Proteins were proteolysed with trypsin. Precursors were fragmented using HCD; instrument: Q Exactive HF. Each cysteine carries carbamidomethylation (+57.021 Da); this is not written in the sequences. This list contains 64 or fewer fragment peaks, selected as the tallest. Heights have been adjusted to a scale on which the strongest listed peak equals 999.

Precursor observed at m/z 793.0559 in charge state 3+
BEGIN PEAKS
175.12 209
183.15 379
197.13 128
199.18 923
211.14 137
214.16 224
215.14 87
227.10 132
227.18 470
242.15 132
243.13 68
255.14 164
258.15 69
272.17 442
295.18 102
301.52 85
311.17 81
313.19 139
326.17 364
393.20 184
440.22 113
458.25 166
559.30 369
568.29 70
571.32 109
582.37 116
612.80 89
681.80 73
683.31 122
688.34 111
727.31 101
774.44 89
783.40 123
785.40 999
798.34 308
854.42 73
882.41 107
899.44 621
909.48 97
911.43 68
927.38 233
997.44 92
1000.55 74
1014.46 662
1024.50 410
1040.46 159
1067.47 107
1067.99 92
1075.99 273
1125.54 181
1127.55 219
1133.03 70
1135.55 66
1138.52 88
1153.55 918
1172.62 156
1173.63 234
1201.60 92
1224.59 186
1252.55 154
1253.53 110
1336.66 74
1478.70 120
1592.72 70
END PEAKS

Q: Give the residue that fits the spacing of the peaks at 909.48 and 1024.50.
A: The observed gap, 115.02, agrees with the residue mass of aspartate (D), 115.03.

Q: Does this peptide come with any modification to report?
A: No.

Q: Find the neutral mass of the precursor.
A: Neutral mass: 2376.146 Da; formula: (m/z − 1.00728) × 3.

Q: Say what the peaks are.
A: 175.12 (y1) | 272.17 (y2) | 458.25 (y3) | 559.30 (y4) | 688.34 (y5) | 785.40 (y6) | 393.20 (y6^2) | 899.44 (y7) | 1014.46 (y8) | 1127.55 (y9) | 1224.59 (y10) | 612.80 (y10^2) | 1040.46 (y18^2) | 1075.99 (y19^2) | 227.18 (b2) | 582.37 (b6) | 909.48 (b9) | 1024.50 (b10) | 1153.55 (b11) | 1478.70 (b14) | 255.14 (y2-NH3) | 882.41 (y7-NH3) | 997.44 (y8-NH3) | 1067.47 (y19-NH3^2) | 1135.55 (b11-H2O) | 199.18 (a2) | 183.15 (int. PI-CO) | 211.14 (int. PI) | 227.10 (int. EP) | 242.15 (int. LAG) | 313.19 (int. LAGA) | 326.17 (int. PID) | 440.22 (int. PIDN)

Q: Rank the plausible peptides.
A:
1. ILAGARPDDDEPIDNPETWPR (99%)

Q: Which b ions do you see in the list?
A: b2, b6, b9, b10, b11 and b14.

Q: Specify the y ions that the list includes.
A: y1, y2, y3, y4, y5, y6, y7, y8, y9, y10, y18 and y19.

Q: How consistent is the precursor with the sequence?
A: Calculation gives m/z 793.0521, hence an error of +4.7 ppm.